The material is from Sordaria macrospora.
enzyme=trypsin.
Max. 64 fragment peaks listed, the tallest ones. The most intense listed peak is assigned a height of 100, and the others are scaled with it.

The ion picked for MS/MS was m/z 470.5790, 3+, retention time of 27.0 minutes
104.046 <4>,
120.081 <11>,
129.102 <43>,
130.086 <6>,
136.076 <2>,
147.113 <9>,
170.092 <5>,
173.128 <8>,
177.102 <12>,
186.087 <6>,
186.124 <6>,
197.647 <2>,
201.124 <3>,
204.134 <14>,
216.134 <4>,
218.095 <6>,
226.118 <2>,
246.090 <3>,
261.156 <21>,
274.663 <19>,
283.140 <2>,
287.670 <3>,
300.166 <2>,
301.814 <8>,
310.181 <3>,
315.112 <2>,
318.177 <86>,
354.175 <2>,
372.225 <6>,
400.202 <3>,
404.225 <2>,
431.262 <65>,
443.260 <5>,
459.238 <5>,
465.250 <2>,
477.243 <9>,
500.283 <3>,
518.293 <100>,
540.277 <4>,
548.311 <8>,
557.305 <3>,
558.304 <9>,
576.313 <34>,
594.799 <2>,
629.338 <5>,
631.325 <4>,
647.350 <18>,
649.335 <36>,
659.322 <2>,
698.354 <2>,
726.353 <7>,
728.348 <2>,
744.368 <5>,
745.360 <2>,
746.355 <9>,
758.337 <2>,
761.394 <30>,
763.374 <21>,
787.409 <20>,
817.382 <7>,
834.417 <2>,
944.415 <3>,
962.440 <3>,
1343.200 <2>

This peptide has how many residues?
A total of 15 residues.

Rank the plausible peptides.
GFKGSVANMSLGGGK
Match probability: 99%

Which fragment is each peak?
120.081	imm(F)
129.102	y1-H2O+
130.086	y1-NH3+
147.113	y1+
173.128	SL-CO internal
177.102	a2+
186.087	AN internal
186.124	y2-H2O+
201.124	SL internal
204.134	y2+
216.134	y5++
218.095	NM-CO internal
246.090	NM internal
261.156	y3+
300.166	y4-H2O+
318.177	y4+
372.225	KGSV internal
431.262	y5+
459.238	b5-H2O+
477.243	b5+
500.283	y6-H2O+
518.293	y6+
558.304	b6-H2O+
576.313	b6+
594.799	b13-H2O++
629.338	b7-H2O+
631.325	y7-H2O+
647.350	b7+
649.335	y7+
744.368	b8-NH3+
745.360	y8-H2O+
746.355	y8-NH3+
761.394	b8+
763.374	y8+
817.382	y9-NH3+
834.417	y9+
962.440	b10-NH3+

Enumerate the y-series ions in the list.
y1, y2, y3, y4, y5, y6, y7, y8 and y9.

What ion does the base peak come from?
You are looking at y6+ at m/z 518.293, which corresponds to the last 6 residues (SLGGGK), charge 1+.

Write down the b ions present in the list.
b5, b6, b7 and b8.